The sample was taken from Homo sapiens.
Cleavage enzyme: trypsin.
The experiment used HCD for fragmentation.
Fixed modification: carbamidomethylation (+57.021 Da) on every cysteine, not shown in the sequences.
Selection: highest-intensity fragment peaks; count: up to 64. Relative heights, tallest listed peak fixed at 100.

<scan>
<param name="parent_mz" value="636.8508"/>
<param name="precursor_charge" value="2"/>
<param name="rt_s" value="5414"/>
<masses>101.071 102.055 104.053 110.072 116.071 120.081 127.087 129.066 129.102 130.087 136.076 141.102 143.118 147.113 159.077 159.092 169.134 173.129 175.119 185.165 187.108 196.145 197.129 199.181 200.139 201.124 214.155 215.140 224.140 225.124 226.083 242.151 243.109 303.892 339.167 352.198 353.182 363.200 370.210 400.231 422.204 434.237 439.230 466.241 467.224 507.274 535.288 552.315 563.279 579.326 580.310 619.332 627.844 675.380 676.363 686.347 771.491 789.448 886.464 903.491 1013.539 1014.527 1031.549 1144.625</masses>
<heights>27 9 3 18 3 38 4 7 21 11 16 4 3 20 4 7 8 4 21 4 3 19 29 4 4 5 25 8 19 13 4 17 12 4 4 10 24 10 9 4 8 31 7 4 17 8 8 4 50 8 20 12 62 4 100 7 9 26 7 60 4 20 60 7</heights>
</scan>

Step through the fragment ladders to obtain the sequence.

Precursor m/z 636.8508, charge 2+, neutral mass 1271.687 Da.

y ladder (C-terminus first), start = water + proton (19.018):
y1 175.119: +156.101 = R
y3 363.200: +188.081 = tentatively G + M, or S + T, order unknown
y4 434.237: +71.037 = A
y5 563.279: +129.042 = a mass that would fit E
y6 676.363: +113.084 = L/I
y7 789.448: +113.085 = L/I
y8 903.491: +114.043 = N
y9 1031.549: +128.058 = Q
y10 1144.625: +113.076 = L/I
MH+ minus the last y ion: 128.07 = Q

The b-ion series, read from the N-terminus, with a start of 1.007 (one proton):
b2 242.151: +241.144 = tentatively L/I + Q, order unknown
b3 370.210: +128.059 = Q

These steps get as far as QLQNLL<gap 129.042>A<gap 188.081>R, leaving the gaps open. L is written for L/I.

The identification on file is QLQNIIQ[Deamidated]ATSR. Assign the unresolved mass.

Q[Deamidated] accounts for the 129.042 gap (calc. 129.043).
TS accounts for the 188.081 gap (calc. 188.080).
Whole peptide: calculated 1271.683 Da, measured 1271.687.

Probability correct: 0.99
Fragment assignments: 101.071 = a1; 175.119 = y1; 214.155 = a2; 224.140 = b2-H2O; 225.124 = b2-NH3; 242.151 = b2; 243.109 = QN internal; 352.198 = b3-H2O; 353.182 = b3-NH3; 363.200 = y3; 370.210 = b3; 434.237 = y4; 466.241 = b4-H2O; 467.224 = b4-NH3; 507.274 = y9-H2O^2; 563.279 = y5; 579.326 = b5-H2O; 580.310 = b5-NH3; 627.844 = prec-H2O^2; 676.363 = y6; 789.448 = y7; 886.464 = y8-NH3; 903.491 = y8; 1013.539 = y9-H2O; 1014.527 = y9-NH3; 1031.549 = y9; 1144.625 = y10